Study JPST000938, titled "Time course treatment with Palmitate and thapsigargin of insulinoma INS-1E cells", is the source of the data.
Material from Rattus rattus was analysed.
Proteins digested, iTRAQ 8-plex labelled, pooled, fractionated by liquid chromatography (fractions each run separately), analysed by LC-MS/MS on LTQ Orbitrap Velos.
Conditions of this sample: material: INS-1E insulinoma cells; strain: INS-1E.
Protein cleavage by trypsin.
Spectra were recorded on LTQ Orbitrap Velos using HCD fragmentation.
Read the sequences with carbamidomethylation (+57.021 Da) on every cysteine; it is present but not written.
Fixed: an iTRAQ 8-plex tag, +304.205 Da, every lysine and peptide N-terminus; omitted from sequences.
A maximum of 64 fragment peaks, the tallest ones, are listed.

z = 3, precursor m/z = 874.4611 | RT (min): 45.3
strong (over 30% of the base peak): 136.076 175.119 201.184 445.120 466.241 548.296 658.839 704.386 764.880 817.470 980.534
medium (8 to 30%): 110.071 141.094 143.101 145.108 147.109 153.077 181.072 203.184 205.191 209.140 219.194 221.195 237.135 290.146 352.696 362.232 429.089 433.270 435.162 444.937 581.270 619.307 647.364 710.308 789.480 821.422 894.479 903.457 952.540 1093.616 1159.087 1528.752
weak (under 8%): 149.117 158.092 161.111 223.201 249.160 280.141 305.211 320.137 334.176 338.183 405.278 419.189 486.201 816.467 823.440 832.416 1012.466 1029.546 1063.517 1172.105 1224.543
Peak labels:
136.076 → immonium Y
158.092 → y1-NH3+
175.119 → y1+
305.211 → cleaved tag
334.176 → internal GLY
338.183 → y2+
362.232 → b1+
405.278 → a2+
433.270 → b2+
466.241 → y3+
548.296 → b3+
581.270 → y4+
647.364 → b4+
658.839 → y8++
704.386 → b5+
710.308 → y5+
764.880 → y10++
789.480 → a6+
817.470 → b6+
821.422 → y11++
952.540 → a7+
980.534 → b7+
1093.616 → b8+
1528.752 → y10+
Candidates:
1. GADVGLYIPDSSKEDQYR [0.99]
Formula: C101[13C]14H181N29[15N]2O38
Monoisotopic mass: 2620.3594 Da
Mass error: +0.8 ppm
Intensity explained: 60%
Backbone bonds with an ion: 14 of 17
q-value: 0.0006
Neutral mass: 2620.361 Da
Stretches of unproven order: P9-D10, S11-K13